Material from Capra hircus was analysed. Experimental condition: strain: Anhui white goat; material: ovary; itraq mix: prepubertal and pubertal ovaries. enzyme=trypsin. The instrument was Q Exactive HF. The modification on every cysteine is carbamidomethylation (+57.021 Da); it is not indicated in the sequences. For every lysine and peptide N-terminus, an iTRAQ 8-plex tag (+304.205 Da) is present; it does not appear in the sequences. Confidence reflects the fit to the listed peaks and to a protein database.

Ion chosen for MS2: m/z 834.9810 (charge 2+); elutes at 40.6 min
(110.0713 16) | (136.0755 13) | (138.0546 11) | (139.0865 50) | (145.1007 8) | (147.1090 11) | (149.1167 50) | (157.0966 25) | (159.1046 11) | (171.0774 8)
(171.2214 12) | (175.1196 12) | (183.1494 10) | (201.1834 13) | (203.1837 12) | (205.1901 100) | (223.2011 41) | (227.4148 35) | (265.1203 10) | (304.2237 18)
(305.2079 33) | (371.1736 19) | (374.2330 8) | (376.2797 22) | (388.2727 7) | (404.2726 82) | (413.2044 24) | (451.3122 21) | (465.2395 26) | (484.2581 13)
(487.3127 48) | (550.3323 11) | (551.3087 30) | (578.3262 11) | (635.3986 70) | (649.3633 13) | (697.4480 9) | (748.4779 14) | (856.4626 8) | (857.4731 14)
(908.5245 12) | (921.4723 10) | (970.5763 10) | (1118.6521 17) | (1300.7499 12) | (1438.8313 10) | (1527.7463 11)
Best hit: VM[Oxidation]PICLPSK (secure)
Calculated mass: 1667.9564 Da
Cleavages seen: 5 of 8
Residues whose order the peaks leave open: P3-C5, P7-S8
Peaks accounted for:
305.2079  whole tag
376.2797  a1+
404.2726  b1+
451.3122  y1+
487.3127  b2-CH4SO+
551.3087  b2+
635.3986  y3+
697.4480  b4-CH4SO+
748.4779  y4+
857.4731  b5-CH4SO+
921.4723  b5+
1118.6521  y7+